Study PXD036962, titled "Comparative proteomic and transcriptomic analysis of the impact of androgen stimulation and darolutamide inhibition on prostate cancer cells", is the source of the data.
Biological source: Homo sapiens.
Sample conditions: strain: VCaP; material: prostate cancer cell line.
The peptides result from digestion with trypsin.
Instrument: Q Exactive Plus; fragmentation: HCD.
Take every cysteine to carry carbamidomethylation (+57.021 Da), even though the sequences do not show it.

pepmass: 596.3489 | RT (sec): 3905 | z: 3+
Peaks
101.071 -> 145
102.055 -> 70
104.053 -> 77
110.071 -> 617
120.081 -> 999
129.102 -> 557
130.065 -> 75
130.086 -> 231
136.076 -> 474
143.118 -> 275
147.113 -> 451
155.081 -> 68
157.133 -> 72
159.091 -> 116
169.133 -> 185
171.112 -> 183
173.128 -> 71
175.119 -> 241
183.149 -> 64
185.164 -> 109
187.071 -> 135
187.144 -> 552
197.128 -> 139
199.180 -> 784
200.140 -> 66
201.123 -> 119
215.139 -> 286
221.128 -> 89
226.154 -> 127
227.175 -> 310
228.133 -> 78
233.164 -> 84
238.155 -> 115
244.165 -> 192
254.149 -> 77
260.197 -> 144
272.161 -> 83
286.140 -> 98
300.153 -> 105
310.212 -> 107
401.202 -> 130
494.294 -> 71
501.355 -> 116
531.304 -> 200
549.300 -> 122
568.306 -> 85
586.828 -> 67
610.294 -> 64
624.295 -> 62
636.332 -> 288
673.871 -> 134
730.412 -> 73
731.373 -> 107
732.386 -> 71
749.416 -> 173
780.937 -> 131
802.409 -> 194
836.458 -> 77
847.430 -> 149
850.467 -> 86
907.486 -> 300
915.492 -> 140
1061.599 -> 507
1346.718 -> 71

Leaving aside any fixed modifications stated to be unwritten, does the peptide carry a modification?
No modifications to list.

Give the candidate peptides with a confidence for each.
1. ILTLGEVPKDQVYALK (secure)

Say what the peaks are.
y1 = 147.113, y2 = 260.197, y4 = 494.294, y7 = 836.458, y9 = 1061.599, y9^2 = 531.304, y12 = 1346.718, y12^2 = 673.871, y13^2 = 730.412, y14^2 = 780.937, b2 = 227.175, y1-H2O = 129.102, y1-NH3 = 130.086, b3-H2O = 310.212, a2 = 199.180, int TLG-H2O = 254.149, int TLG = 272.161, int GEV = 286.140, int LGE = 300.153, int TLGE = 401.202, int PKDQV = 568.306, int PKDQVY = 731.373, Q immonium = 101.071, E immonium = 102.055, Y immonium = 136.076

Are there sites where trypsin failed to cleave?
1, on the C-terminal side of K9.

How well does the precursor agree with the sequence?
Theory gives m/z 596.3486; the error is then +0.5 ppm.

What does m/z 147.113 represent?
That's y1 at m/z 147.113, in other words the last residue (K), charge 1+.

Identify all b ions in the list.
b2.